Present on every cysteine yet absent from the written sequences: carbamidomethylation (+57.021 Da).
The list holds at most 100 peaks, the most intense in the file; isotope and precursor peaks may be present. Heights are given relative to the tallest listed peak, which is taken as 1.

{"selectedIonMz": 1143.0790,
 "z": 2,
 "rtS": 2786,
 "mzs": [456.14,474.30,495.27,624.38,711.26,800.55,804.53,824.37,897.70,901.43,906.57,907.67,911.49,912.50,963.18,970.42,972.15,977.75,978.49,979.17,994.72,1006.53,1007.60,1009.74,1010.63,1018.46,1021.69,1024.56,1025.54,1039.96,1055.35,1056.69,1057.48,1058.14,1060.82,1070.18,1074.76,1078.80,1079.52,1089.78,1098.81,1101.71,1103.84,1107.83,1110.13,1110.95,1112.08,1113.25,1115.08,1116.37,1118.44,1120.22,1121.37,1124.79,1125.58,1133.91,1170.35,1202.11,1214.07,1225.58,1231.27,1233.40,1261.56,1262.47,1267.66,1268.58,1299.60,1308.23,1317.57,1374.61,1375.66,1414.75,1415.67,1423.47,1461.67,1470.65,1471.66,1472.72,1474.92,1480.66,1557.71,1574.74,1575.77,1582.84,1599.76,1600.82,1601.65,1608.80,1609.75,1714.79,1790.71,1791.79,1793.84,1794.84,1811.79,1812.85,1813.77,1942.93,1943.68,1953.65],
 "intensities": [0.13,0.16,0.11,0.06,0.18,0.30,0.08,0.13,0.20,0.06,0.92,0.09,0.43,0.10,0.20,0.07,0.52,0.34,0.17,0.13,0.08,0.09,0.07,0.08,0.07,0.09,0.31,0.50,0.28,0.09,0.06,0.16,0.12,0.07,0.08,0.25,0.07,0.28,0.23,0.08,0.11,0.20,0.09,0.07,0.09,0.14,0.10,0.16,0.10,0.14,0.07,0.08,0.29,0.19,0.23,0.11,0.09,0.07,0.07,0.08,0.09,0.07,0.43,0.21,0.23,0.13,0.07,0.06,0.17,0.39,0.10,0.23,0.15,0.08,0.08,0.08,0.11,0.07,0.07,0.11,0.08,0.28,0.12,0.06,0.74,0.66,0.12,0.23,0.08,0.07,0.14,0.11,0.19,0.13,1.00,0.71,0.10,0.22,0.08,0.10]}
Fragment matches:
495.27: y4
624.38: y5 +E
711.26: y6 +S
824.37: y7 +L
911.49: y8 +S
1024.56: y9 +I
1267.66: y11 +KD
1414.75: y12 +F
1599.76: y14 +GQ
800.55: y14++
1714.79: y15 +D
1811.79: y16 +P
906.57: y16++
1942.93: y17 +M
972.15: y17++
1021.69: y18++ +V
1107.83: y20++ +TA
474.30: b5
1018.46: b10
1261.56: b12 +KD
1374.61: b13 +I
1461.67: b14 +S
1574.74: b15 +L
1790.71: b17 +SE
977.75: b18++ +Y
1070.18: b20++ +KG
1006.53: y9-H2O
1582.84: y14-NH3
1793.84: y16-H2O
456.14: b5-H2O
1557.71: b15-NH3
1118.44: a11
1133.91: precursor-H2O++
912.50: y8 isotope
1025.54: y9 isotope
1262.47: b12 isotope
1268.58: y11 isotope
1375.66: b13 isotope
1415.67: y12 isotope
1575.77: b15 isotope
1600.82: y14 isotope
1791.79: b17 isotope
1812.85: y16 isotope
Ranking:
* ATAVMPDGQFKDISLSEYKGK (prob. 99%)
Monoisotopic mass: 2284.1409 Da | Error: +1.1 ppm | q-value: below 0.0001 | Neutral mass: 2284.143 Da

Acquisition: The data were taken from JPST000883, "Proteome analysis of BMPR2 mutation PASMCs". Biological source: Mus musculus. Sample conditions: material: pulmonary artery smooth muscle cells; genotype: BMPR2 mutant, PERK conditional knockout; treatment: hypoxia. Cleavage enzyme: trypsin. These spectra were measured on Orbitrap Fusion ETD. Fragment m/z values are accurate only to about 0.5.